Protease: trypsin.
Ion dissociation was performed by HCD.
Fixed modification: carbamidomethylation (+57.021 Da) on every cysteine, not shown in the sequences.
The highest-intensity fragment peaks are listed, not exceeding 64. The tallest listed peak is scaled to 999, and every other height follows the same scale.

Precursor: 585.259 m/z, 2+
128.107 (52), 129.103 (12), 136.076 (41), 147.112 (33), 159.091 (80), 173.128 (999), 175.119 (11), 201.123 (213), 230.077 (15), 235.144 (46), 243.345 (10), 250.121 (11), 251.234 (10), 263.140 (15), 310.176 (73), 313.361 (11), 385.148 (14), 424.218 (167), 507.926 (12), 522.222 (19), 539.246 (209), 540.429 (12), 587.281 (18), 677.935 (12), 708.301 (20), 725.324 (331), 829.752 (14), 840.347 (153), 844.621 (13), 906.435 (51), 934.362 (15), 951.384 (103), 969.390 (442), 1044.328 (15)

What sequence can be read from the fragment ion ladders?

The precursor sits at m/z 585.259 with charge 2+, so the neutral mass is 1168.503 Da.

y series from the C-terminal end, starting value H2O + H+ (19.018):
y1 147.112: +128.094 = K
y2 310.176: +163.064 = Y
y3 424.218: +114.042 = N
y4 539.246: +115.028 = a mass that would fit D
y5 725.324: +186.078 = W
y6 840.347: +115.023 = D
y7 969.390: +129.043 = E
End of the y ladder to MH+: 200.12 = a gap that could be L/I + S, or T + V

Combined: {200.12}EDW{115.028}NYK. These steps give only the mass of each gap.

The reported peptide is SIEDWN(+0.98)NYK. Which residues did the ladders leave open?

The gap of 200.12 is SI, calculated 200.116.
The gap of 115.028 is N(+0.98), calculated 115.027.
The whole peptide comes to 1168.504 Da, against 1168.503 measured.

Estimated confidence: 0.95
Not ruled out: SIEDWNN(+0.98)YK	0.05
Peak annotations (first sequence): 173.128 -> a2 | 969.390 -> y7 | 725.324 -> y5 | 201.123 -> b2 | 539.246 -> y4 | 424.218 -> y3 | 840.347 -> y6 | 951.384 -> y7-H2O | 159.091 -> imm(W) | 310.176 -> y2 | 136.076 -> imm(Y) | 147.112 -> y1 | 708.301 -> y5-NH3 | 522.222 -> y4-NH3 | 230.077 -> int(N(+0.98)N) | 129.103 -> y1-H2O